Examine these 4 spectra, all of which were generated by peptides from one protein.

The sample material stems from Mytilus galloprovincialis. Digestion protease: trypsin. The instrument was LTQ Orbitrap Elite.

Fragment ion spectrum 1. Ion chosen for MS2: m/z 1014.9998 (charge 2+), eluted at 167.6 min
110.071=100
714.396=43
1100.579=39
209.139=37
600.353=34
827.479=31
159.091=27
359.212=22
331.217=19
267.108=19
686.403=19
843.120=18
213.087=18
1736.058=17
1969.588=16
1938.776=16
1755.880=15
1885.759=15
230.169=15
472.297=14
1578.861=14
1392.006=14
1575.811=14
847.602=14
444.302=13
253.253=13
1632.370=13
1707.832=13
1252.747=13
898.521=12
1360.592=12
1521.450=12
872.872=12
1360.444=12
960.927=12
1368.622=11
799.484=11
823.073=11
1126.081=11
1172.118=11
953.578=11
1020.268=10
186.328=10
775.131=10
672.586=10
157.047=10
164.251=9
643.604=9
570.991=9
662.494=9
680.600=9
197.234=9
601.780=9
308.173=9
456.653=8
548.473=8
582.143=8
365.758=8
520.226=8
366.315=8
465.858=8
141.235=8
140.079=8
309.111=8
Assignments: H immonium = 110.071 | W immonium = 159.091 | cleaved tag = 230.169 | a1 = 331.217 | b1 = 359.212 | a2 = 444.302 | b2 = 472.297 | b3 = 600.353 | a4 = 686.403 | b4 = 714.396 | a5 = 799.484 | b5 = 827.479 | b6 = 898.521 | b8 = 1100.579
Match: [TMT6plex]-ELQNIASDPDWEHVF
ID confidence: 99%

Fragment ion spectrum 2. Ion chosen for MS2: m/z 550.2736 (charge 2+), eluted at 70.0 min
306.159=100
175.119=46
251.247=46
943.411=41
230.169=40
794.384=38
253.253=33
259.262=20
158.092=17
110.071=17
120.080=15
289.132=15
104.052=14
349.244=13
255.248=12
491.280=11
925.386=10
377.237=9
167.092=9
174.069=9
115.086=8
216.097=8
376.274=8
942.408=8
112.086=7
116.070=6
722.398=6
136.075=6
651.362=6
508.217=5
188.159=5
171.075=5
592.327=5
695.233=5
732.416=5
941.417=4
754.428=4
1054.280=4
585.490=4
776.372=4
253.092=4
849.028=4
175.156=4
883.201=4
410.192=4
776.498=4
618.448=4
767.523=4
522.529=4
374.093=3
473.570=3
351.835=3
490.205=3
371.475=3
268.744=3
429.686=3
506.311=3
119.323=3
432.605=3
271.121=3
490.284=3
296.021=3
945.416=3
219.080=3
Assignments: M immonium = 104.052 | R-NH3 immonium = 112.086 | F immonium = 120.080 | y1-NH3 = 158.092 | y1 = 175.119 | internal-NT = 216.097 | cleaved tag = 230.169 | y2-NH3 = 289.132 | y2 = 306.159 | a1 = 349.244 | b1 = 377.237 | y4-H2O = 490.205 | b2 = 491.280 | y4 = 508.217 | b3 = 592.327 | b5-H2O = 776.372 | b5 = 794.384
Match: [TMT6plex]-FNTSDMR
ID confidence: 95%

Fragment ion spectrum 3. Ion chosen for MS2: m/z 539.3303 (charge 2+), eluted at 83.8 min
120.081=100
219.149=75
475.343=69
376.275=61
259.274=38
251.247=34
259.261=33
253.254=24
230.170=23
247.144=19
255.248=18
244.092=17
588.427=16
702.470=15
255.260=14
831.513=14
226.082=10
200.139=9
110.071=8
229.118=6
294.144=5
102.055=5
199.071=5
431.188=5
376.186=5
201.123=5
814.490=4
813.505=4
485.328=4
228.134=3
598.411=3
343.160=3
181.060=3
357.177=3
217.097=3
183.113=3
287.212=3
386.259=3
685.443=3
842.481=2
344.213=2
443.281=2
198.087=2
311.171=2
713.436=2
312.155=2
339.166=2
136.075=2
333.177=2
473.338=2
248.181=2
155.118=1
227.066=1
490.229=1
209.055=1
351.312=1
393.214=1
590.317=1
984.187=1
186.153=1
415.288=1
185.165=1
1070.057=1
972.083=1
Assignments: E immonium = 102.055 | F immonium = 120.081 | internal-NI-CO = 200.139 | internal-VE-CO = 201.123 | a2 = 219.149 | internal-EN-H2O = 226.082 | internal-NI = 228.134 | internal-VE = 229.118 | cleaved tag = 230.170 | internal-EN = 244.092 | b2 = 247.144 | internal-ENI-H2O = 339.166 | internal-VEN = 343.160 | internal-ENI = 357.177 | b3 = 376.186 | y1 = 376.275 | y2 = 475.343 | b4 = 490.229 | y3 = 588.427 | y4-NH3 = 685.443 | y4 = 702.470 | y5-H2O = 813.505 | y5-NH3 = 814.490 | y5 = 831.513
Match: FVENIVK[TMT6plex]
ID confidence: 98%

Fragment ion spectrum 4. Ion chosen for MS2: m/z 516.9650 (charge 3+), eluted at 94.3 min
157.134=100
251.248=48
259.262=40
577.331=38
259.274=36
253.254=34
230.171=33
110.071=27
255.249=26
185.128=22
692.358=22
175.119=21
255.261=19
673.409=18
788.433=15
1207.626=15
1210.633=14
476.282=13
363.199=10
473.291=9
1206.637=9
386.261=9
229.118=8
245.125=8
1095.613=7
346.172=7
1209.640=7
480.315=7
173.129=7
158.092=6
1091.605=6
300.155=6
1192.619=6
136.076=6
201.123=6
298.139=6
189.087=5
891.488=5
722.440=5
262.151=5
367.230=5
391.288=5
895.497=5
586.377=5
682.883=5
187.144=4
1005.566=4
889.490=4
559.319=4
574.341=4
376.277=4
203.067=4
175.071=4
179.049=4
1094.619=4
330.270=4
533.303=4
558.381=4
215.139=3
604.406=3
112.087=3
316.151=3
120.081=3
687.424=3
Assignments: R-NH3 immonium = 112.087 | a2 = 157.134 | y1-NH3 = 158.092 | y1 = 175.119 | b2 = 185.128 | cleaved tag = 230.171 | y2-NH3 = 245.125 | y2 = 262.151 | internal-LDS-H2O = 298.139 | b3 = 300.155 | internal-LDS = 316.151 | y3-NH3 = 346.172 | y3 = 363.199 | y4 = 476.282 | internal-SIK[TMT6plex] = 558.381 | y5-H2O = 559.319 | internal-K[TMT6plex]DT = 574.341 | y5 = 577.331 | internal-IK[TMT6plex]D = 586.377 | internal-DSIK[TMT6plex] = 673.409 | y10(2+) = 682.883 | internal-IK[TMT6plex]DT = 687.424 | y6 = 692.358
Match: ALDSIK[TMT6plex]DTLTSR
ID confidence: 99%

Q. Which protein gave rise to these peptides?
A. VWFA domain-containing protein (MGAL_10B006511, A0A8B6CSF4).

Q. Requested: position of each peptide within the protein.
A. FVENIVK (61-67), ELQNIASDPDWEHVF (186-200), ALDSIKDTLTSR (207-218), FNTSDMR (893-899).

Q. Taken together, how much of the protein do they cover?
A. 41 of 937 amino acid residues (4%).